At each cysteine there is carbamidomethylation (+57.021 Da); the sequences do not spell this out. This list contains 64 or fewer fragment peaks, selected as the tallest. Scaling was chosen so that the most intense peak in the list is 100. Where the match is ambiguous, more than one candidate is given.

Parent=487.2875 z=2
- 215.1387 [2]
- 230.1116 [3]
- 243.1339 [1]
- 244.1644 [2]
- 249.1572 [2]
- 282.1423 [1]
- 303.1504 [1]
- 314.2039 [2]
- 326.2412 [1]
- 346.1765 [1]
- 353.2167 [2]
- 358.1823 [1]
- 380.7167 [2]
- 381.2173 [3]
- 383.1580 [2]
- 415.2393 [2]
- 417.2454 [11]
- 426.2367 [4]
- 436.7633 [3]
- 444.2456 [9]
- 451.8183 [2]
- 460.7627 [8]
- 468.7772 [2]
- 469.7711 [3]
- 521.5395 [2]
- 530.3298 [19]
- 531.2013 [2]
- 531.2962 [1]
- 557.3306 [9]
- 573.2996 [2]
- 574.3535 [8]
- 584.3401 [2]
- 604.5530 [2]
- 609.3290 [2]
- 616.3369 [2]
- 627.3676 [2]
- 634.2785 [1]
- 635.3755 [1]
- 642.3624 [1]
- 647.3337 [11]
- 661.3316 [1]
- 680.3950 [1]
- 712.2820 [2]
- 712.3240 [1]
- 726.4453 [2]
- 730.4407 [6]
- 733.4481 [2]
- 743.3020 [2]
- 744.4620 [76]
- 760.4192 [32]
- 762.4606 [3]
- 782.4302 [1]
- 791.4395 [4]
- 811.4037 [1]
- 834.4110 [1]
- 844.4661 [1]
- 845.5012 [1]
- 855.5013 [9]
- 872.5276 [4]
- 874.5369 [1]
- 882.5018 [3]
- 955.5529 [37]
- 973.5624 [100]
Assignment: TQK[hydroxyisobutyryl]LLER, probability 0.90
Molecular formula: C42H76N12O14 | Explained intensity: 59% | Backbone bonds with an ion: 4 of 6 | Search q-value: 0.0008 | Protein: Large ribosomal subunit protein mL38 (Mrpl38, Q8K2M0) | Position in protein: 100-106 | Species: Mus musculus | Neutral mass: 972.560 Da
Fragment ions: 973.56 = p, 744.46 = y5, 530.33 = y4, 417.25 = y3, 557.33 = b4, 444.25 = b3, 855.50 = y6-NH3, 872.53 = y6, 426.24 = b3-H2O, 436.76 = y6++, 230.11 = b2, 726.45 = y5-H2O, 782.43 = b6-NH3

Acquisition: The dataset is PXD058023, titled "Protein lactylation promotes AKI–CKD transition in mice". Material from Mus musculus was analysed. Conditions of this sample: material: kidney. The digestion used trypsin. Run on timsTOF Pro. These are deconvoluted peaks, so an ion of higher charge, the precursor included, can appear at its 1+ m/z.